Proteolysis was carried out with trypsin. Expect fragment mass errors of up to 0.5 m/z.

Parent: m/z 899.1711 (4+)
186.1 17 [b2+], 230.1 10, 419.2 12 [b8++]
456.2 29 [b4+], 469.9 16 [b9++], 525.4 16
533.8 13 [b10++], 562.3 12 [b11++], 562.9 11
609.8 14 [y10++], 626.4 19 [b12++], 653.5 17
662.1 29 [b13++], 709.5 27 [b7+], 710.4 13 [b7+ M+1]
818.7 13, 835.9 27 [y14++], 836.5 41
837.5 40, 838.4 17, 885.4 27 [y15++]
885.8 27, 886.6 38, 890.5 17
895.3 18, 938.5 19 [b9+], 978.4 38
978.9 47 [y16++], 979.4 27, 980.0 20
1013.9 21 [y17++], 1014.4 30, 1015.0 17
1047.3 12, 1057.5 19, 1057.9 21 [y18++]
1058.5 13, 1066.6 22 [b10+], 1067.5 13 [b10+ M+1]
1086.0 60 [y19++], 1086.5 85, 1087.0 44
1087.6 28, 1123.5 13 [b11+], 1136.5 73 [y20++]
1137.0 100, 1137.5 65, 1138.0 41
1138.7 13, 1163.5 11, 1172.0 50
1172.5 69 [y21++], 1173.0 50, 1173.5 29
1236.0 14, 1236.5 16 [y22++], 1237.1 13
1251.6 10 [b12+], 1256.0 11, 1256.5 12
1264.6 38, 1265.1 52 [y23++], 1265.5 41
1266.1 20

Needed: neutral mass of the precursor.
The neutral mass is 3592.655 Da, from (m/z − 1.00728) × 4.

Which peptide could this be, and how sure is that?
GQNRPGVQTQGQATGSAWVSSYDRQAESQSQER
Reliability: very strong

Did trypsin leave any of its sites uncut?
1 in total, after R24.

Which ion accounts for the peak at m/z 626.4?
m/z 626.4 is labelled b12++, which refers to the first 12 residues (GQNRPGVQTQGQ), charge 2+.

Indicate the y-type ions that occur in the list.
y10, y14, y15, y16, y17, y18, y19, y20, y21, y22 and y23.

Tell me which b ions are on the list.
b2, b4, b7, b8, b9, b10, b11, b12 and b13.